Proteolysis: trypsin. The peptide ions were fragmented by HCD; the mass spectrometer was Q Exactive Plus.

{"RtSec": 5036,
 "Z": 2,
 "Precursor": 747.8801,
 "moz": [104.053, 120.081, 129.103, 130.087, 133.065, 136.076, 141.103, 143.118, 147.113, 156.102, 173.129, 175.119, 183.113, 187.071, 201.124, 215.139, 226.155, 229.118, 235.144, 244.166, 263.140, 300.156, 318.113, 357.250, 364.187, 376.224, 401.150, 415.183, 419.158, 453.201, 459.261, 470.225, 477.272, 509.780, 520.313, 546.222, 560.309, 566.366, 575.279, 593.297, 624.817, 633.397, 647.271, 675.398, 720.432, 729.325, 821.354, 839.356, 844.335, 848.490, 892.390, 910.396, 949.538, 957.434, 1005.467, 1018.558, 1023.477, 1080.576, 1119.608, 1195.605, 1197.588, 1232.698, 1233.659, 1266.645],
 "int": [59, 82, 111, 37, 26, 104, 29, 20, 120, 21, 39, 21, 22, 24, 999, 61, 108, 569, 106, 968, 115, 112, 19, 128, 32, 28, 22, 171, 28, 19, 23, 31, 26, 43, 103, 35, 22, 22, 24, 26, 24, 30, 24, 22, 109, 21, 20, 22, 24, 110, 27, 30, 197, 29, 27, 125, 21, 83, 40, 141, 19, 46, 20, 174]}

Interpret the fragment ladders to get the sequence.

For the precursor at m/z 747.8801 in charge state 2+, the neutral mass is 1493.746 Da.

From a start of water plus a proton (19.018), the y ions read from the C-terminal end:
y1 147.113: +128.095 = K
y2 244.166: +97.053 = P
y3 357.250: +113.084 = L/I
y4 520.313: +163.063 = Y
y5 633.397: +113.084 = L/I
y6 720.432: +87.035 = S
y7 848.490: +128.058 = Q
y8 949.538: +101.048 = T
y9 1080.576: +131.038 = M
y10 1195.605: +115.029 = D
y11 1266.645: +71.040 = A
Spacing between the final y ion and MH+: 228.11 = a gap (could be D + L/I, or E + V, or M + P, in either order)

b series (read from the N-terminus; start 1.007, a proton):
b2 229.118: +228.111 = a gap (could be D + L/I, or E + V, or M + P, in either order)
b3 300.156: +71.038 = A
b4 415.183: +115.027 = D
b5 546.222: +131.039 = M
b6 647.271: +101.049 = T

Reading, N- to C-terminus: (228.111 Da)ADMTQSLYLPK (unresolved stretches are given as masses). Leu and Ile weigh the same, so both are written L.

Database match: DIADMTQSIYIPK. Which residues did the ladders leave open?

DI accounts for the 228.111 gap (calc. 228.111).
Whole peptide: calculated 1493.744 Da, measured 1493.746.

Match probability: 99%
Ions assigned: 147.113 is y1, 244.166 is y2, 357.250 is y3, 520.313 is y4, 633.397 is y5, 720.432 is y6, 848.490 is y7, 949.538 is y8, 1080.576 is y9, 1195.605 is y10, 1266.645 is y11, 229.118 is b2, 300.156 is b3, 415.183 is b4, 546.222 is b5, 647.271 is b6, 129.103 is y1-H2O, 130.087 is y1-NH3, 226.155 is y2-H2O, 624.817 is y11-H2O^2+, 957.434 is b9-H2O, 201.124 is a2, 187.071 is int. AD, 318.113 is int. ADM, 364.187 is int. SIY, 419.158 is int. ADMT, 477.272 is int. SIYI, 104.053 is imm M, 136.076 is imm Y